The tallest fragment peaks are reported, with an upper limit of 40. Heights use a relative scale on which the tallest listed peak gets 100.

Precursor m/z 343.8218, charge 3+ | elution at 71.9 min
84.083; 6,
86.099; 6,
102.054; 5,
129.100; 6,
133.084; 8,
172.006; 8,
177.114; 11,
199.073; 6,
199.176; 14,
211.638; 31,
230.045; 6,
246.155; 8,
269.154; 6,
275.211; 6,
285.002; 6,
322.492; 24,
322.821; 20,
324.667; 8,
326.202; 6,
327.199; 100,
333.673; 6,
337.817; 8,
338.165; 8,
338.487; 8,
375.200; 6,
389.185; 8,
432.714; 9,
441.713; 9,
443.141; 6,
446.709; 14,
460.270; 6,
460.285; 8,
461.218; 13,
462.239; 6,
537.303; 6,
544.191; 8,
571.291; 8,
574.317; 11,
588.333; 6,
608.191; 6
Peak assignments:
84.083  K-NH3 immonium
102.054  E immonium
129.100  y1-H2O
211.638  y3++
269.154  y4++
275.211  y2
322.492  precursor-CH4SO+++
322.821  precursor-CH4SO+++ isotope
324.667  y5-H2O++
333.673  y5++
337.817  precursor-H2O+++
389.185  y6-H2O++
432.714  y7-H2O++
441.713  y7++
537.303  y4
544.191  b5-CH4SO
608.191  b5
Shortlist:
1) M[Oxidation]SEEDFKK	99%
Elemental formula: C43H68N10O17S | Calculated mass: 1028.4485 Da | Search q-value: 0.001

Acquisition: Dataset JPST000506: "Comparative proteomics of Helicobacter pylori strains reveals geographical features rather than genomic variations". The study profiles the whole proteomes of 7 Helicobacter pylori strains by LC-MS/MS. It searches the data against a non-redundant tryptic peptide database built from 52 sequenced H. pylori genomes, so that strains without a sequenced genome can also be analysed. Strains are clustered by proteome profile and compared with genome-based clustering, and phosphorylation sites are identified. Sample conditions: organism: Helicobacter pylori. Enzymatic digestion was performed using trypsin.